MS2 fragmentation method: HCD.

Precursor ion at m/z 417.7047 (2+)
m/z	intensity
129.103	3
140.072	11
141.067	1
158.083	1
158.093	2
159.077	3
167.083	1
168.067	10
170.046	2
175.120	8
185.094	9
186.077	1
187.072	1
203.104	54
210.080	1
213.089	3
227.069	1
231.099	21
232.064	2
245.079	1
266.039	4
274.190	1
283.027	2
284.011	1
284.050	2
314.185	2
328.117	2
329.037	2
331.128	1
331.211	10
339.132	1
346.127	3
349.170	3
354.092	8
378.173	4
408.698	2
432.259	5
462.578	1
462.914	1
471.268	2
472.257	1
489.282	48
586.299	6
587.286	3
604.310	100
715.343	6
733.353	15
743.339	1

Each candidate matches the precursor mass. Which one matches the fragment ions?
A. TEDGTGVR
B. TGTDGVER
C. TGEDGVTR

Answer A: TEDGTGVR.

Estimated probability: 99%
Peak annotations:
175.120	y1
274.190	y2
331.211	y3
432.259	y4
489.282	y5
604.310	y6
733.353	y7
231.099	b2
346.127	b3
158.093	y1-NH3
314.185	y3-NH3
471.268	y5-H2O
472.257	y5-NH3
586.299	y6-H2O
587.286	y6-NH3
715.343	y7-H2O
213.089	b2-H2O
328.117	b3-H2O
203.104	a2
408.698	precursor-H2O²⁺
141.067	int. GT-H2O
159.077	int. GT
227.069	int. ED-H2O
245.079	int. ED
331.128	int. DGTG